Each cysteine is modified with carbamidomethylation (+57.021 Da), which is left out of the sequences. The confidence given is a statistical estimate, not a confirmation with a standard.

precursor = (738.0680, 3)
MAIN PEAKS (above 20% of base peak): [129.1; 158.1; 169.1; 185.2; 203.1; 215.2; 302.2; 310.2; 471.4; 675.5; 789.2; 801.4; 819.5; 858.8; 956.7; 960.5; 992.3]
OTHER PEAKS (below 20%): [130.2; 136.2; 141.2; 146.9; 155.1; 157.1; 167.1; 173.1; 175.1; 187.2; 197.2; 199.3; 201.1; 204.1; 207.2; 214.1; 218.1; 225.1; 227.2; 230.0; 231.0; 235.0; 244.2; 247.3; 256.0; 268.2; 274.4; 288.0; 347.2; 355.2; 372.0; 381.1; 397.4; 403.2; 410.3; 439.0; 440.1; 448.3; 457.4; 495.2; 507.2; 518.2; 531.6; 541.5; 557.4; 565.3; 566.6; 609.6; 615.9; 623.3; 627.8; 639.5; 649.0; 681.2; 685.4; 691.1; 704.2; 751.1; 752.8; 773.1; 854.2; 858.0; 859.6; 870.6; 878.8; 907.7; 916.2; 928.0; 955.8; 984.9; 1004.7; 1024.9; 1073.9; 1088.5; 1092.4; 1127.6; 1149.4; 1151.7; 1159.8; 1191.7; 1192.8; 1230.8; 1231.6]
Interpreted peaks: 146.9 [y1], 218.1 [y2], 1088.5 [y10], 1159.8 [y11], 1230.8 [y12], 615.9 [y12++], 801.4 [y15++], 858.0 [y16++], 907.7 [y17++], 231.0 [b2], 302.2 [b3], 129.1 [y1-H2O], 381.1 [b4-H2O], 203.1 [a2]
Possible sequences:
1. MVAPVLEEIAAEKGDQLTVAK - secure
PTMs: none; Chemical formula: C97H166N24O32S; Theoretical neutral mass: 2211.1821 Da; Precursor error: +0.0 ppm; Bond coverage: 10 of 20; Precursor neutral mass: 2211.182 Da; Residues the ladder does not order: M1-V2, E7-I9, E12-V19

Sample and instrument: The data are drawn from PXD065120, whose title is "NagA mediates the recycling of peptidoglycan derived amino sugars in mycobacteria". The sample analysed here came from Mycolicibacterium smegmatis. Sample conditions: material: whole cells; medium: Middlebrook 7H9; time: mid-exponential phase (OD600 0.8); genotype: wild type. Enzymatic digestion was performed using trypsin. Data acquired on Orbitrap Fusion. Fragment masses are of low resolution, good to about 0.5 m/z.